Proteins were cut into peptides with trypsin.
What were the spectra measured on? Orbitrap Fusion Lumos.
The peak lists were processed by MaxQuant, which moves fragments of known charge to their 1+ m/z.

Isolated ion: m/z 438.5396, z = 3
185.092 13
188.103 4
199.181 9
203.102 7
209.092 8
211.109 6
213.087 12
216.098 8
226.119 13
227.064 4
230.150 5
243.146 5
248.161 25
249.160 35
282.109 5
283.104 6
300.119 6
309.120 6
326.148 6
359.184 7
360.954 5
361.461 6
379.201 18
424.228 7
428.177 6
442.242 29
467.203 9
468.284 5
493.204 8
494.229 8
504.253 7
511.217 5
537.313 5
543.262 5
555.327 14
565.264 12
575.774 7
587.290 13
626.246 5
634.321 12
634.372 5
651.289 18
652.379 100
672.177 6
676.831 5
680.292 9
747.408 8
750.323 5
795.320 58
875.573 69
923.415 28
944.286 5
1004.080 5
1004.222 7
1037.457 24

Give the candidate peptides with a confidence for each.
YLNKDDADMTK
Certainty: firm
Other contenders: none close

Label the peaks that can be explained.
795.320 = y7, 249.160 = a2, 923.415 = y8, 248.161 = y2, 1037.457 = y9, 379.201 = y3, 634.321 = b5, 565.264 = y5, 680.292 = y6, 494.229 = y4, 575.774 = y10(2+), 230.150 = y2-H2O

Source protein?
RNA end formation protein 2 (REF2, P42073), residues 285 to 295.

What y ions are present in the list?
y2, y3, y4, y5, y6, y7, y8, y9 and y10.

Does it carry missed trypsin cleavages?
1 left uncut: after K4.